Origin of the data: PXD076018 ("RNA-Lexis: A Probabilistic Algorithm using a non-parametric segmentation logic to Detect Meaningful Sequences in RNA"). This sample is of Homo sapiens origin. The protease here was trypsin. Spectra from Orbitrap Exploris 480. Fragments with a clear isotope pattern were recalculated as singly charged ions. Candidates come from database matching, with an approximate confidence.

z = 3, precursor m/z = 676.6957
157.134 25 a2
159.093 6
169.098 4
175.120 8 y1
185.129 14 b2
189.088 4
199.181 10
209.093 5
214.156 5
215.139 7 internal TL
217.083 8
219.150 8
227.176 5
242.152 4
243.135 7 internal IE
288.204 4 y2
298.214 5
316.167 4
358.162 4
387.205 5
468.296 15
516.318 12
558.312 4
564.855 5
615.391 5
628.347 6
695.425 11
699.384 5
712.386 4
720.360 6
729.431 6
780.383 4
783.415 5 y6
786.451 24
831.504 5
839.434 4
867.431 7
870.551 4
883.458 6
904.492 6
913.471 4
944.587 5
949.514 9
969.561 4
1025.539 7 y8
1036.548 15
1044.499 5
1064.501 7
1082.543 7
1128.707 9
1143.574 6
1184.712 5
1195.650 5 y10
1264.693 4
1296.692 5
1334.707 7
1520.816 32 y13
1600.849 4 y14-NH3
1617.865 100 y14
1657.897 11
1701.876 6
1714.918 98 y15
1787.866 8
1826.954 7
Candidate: AIEPPPLDAVIEAEH[+57.0215]TLR
Confidence in the match: 0.55
Could also be: AIEPPPLDAVIEAE[+57.0215]HTLR - 0.15